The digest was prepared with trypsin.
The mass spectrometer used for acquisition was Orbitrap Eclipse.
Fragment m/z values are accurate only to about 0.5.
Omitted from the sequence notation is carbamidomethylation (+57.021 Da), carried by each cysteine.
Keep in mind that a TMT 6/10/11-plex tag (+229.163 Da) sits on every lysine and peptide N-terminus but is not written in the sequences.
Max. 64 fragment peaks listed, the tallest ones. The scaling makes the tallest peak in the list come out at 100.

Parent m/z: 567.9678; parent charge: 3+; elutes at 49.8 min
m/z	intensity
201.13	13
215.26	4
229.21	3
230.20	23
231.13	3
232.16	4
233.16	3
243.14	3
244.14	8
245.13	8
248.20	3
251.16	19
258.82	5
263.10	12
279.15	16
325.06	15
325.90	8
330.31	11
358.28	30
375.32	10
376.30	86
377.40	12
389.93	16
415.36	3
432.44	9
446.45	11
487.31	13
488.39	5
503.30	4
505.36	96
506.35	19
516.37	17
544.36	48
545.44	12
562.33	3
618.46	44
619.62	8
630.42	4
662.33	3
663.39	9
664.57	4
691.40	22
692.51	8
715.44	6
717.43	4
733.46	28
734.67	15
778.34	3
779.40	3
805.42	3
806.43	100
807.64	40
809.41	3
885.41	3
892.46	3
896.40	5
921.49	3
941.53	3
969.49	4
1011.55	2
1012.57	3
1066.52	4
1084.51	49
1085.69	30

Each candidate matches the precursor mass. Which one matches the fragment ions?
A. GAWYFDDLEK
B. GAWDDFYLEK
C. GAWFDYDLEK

Answer: C
b and y ions with a match: 8 for A, 7 for B and 12 for C.

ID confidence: very strong, 99%
Annotated peaks:
  330.31 a2
  358.28 b2
  376.30 y1
  377.40 y1 M+1
  487.31 y2-H2O
  505.36 y2
  516.37 a3
  544.36 b3
  545.44 b3 M+1
  618.46 y3
  619.62 y3 M+1
  663.39 a4
  691.40 b4
  692.51 b4 M+1
  715.44 y4-H2O
  733.46 y4
  806.43 b5
  896.40 y5
  969.49 b6
  1011.55 y6
  1066.52 b7-H2O
  1084.51 b7
  1085.69 b7 M+1